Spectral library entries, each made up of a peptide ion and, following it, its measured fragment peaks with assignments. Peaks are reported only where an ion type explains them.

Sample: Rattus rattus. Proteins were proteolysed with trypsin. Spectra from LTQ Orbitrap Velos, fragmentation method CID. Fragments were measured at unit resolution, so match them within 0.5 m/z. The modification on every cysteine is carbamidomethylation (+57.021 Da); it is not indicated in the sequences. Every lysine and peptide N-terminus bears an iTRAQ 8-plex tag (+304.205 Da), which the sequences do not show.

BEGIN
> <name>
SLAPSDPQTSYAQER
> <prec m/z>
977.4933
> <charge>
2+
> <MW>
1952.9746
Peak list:
1. ion 392.33: 5 = b1
2. ion 477.39: 3 = a2
3. ion 487.34: 6 = b2-H2O
4. ion 505.37: 10 = b2
5. ion 548.33: 2 = a3
6. ion 558.35: 3 = b3-H2O
7. ion 576.40: 23 = b3
8. ion 577.36: 3 = b3 isotope
9. ion 666.43: 2 = y5
10. ion 753.47: 2 = y6
11. ion 857.59: 4 = b6-H2O
12. ion 875.59: 51 = b6
13. ion 876.59: 12 = b6 isotope
14. ion 1061.62: 2 = y9-H2O
15. ion 1062.60: 3 = y9-NH3
16. ion 1079.59: 100 = y9
17. ion 1080.54: 42 = y9 isotope
18. ion 1194.62: 2 = y10
19. ion 1281.61: 1 = y11
20. ion 1361.64: 1 = y12-NH3
21. ion 1378.66: 31 = y12
22. ion 1379.63: 20 = y12 isotope
23. ion 1449.69: 8 = y13
24. ion 1450.69: 6 = y13 isotope
25. ion 1562.75: 5 = y14
26. ion 1563.71: 2 = y14 isotope
27. ion 1632.81: 1 = b13-H2O
28. ion 1779.92: 2 = b14
END
Probability: 0.99

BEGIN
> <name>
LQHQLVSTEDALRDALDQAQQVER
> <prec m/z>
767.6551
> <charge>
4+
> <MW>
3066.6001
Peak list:
1. ion 342.40: 11 = b3 2+
2. ion 406.42: 100 = b4 2+
3. ion 418.40: 23 = b1
4. ion 462.94: 50 = b5 2+
5. ion 512.52: 27 = b6 2+
6. ion 531.37: 8 = y4
7. ion 546.40: 59 = b2
8. ion 547.36: 15 = b2 isotope
9. ion 637.92: 9 = b14 3+
10. ion 659.43: 17 = y5
11. ion 661.54: 10 = b15 3+
12. ion 683.46: 43 = b3
13. ion 684.42: 10 = b3 isotope
14. ion 728.54: 11 = b10 2+
15. ion 730.48: 16 = y6
16. ion 737.69: 20 = b17 3+
17. ion 807.01: 17 = y14 2+
18. ion 841.75: 22 = y22 3+
19. ion 858.51: 51 = y7
20. ion 859.58: 20 = y7 isotope
21. ion 864.80: 23 = y15 2+
22. ion 929.33: 16 = y16 2+
23. ion 973.52: 12 = y8
24. ion 979.77: 26 = y17 2+
25. ion 991.89: 14 = b15 2+
26. ion 1023.34: 88 = y18 2+
27. ion 1048.34: 10 = b16 2+
28. ion 1072.86: 71 = y19 2+
29. ion 1129.42: 62 = y20 2+
30. ion 1193.32: 14 = y21 2+
END
Probability: 0.99